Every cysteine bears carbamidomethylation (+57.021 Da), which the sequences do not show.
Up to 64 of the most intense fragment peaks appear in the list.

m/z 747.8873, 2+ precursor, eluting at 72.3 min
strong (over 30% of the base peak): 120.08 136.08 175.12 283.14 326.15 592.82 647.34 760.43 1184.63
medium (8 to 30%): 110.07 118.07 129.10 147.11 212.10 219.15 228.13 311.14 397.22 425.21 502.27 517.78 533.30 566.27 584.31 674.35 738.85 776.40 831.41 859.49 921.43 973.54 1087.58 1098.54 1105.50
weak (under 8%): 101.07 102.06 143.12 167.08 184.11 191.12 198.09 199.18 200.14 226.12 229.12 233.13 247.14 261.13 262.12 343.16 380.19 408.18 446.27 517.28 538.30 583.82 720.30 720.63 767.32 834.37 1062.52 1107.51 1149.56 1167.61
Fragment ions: 175.12 y1, 446.27 y4, 533.30 y5, 647.34 y6, 760.43 y7, 859.49 y8, 973.54 y9, 1087.58 y10, 1184.63 y11, 592.82 y11^2+, 674.35 y12^2+, 311.14 b2, 408.18 b3, 1167.61 y11-NH3, 583.82 y11-H2O^2+, 584.31 y11-NH3^2+, 831.41 b7-NH3, 283.14 a2, 380.19 a3, 184.11 PN-CO internal, 200.14 IN-CO internal, 212.10 PN internal, 228.13 IN internal, 326.15 PNN internal, 425.21 PNNV internal, 538.30 PNNVI internal, 120.08 imm(F), 136.08 imm(Y)
Likeliest peptide: FYPNNVINSGTLR
Confidence in the match: very strong
Could also be: none close
Modifications: none; Calculated monoisotopic mass: 1493.7627 Da; Precursor mass error: -1.8 ppm; Explained intensity: 71%; Bonds covered: 10 of 12; Residues whose order the peaks leave open: G10-L12

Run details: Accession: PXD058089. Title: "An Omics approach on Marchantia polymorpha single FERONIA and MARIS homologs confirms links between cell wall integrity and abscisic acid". Sample source (organism): Marchantia polymorpha. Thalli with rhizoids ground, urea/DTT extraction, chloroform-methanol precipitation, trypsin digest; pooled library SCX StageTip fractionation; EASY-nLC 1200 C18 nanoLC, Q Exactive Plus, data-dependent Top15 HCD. Recorded for this sample: run type: fraction series; material: thallus with rhizoids; pooled conditions: Tak-1, Tak-2, Mpfer-1, Mpmri-1; extract: strong cation exchange fractionation; fraction: SCX fraction 7. The proteins were cleaved with trypsin. Fragmentation: HCD; instrument: Q Exactive Plus.